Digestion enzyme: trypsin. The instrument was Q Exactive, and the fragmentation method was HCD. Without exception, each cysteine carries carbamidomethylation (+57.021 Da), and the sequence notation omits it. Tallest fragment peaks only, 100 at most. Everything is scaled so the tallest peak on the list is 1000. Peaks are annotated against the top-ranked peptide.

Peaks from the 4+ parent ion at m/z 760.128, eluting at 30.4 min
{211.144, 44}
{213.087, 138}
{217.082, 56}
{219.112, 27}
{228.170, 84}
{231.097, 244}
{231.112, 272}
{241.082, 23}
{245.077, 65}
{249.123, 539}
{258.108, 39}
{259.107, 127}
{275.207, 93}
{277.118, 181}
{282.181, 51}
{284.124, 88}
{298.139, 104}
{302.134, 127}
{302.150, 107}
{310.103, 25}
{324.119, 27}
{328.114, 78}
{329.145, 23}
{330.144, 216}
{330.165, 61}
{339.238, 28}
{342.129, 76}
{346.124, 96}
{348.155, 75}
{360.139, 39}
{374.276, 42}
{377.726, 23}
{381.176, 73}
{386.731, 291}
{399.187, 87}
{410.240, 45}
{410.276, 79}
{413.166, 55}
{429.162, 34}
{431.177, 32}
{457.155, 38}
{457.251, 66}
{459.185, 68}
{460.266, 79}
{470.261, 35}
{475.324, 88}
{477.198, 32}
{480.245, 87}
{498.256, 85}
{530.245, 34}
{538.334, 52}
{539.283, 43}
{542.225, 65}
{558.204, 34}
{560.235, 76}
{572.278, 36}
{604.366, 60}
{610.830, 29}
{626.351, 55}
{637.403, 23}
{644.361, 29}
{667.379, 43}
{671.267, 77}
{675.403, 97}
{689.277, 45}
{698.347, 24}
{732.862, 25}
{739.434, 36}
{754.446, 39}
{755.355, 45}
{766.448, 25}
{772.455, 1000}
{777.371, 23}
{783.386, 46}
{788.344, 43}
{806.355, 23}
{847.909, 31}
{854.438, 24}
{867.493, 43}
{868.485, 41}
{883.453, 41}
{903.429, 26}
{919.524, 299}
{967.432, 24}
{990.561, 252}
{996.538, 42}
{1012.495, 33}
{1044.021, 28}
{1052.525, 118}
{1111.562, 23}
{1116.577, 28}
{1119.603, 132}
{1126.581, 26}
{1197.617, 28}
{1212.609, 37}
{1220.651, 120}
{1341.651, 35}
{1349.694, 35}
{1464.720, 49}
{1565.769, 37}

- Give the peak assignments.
  y2 275.21 | y3 374.28 | y4 475.32 | y5 604.37 | y6 675.40 | y7 772.46 | y7 2+ 386.73 | y8 919.52 | y8 2+ 460.27 | y9 990.56 | y10 1119.60 | y11 1220.65 | y11 2+ 610.83 | y12 1349.69 | y13 1464.72 | y13 2+ 732.86 | y14 1565.77 | y14 2+ 783.39 | y15 2+ 847.91 | y19 2+ 1052.53 | y20 2+ 1116.58 | y23 3+ 854.44 | b2 277.12 | b3 348.16 | b4 477.20 | b7 806.36 | y7-H2O 754.45 | y7-H2O 2+ 377.73 | y16-NH3 2+ 903.43 | y19-NH3 2+ 1044.02 | b2-H2O 259.11 | b3-H2O 330.14 | b4-H2O 459.19 | b5-H2O 560.24 | b6-H2O 689.28 | b7-H2O 788.34 | b10-H2O 1126.58 | b11-H2O 1197.62 | a2 249.12 | internal PL 211.14 | internal ET-H2O 213.09 | internal TD 217.08 | internal FA 219.11 | internal VK 228.17 | internal ET 231.10 | internal DE 245.08 | internal QE 258.11 | internal PLA 282.18 | internal AET-H2O 284.12 | internal PAE 298.14 | internal AET 302.13 | internal ETD-H2O 328.11 | internal AQE 329.15 | internal TEV 330.17 | internal KPL 339.24 | internal ETE-H2O 342.13 | internal ETD 346.12 | internal ETE 360.14 | internal PAET 399.19 | internal PLAQ 410.24 | internal KPLA 410.28 | internal AETE 431.18 | internal PAETV 498.26 | internal PLAQE 539.28 | internal PAETVK 626.35

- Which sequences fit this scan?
  EFAETEVKPLAQETDETEAFPAETVKK
Certainty: very strong, 99%

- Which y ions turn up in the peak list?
  y2, y3, y4, y5, y6, y7, y8, y9, y10, y11, y12, y13, y14, y15, y19, y20 and y23.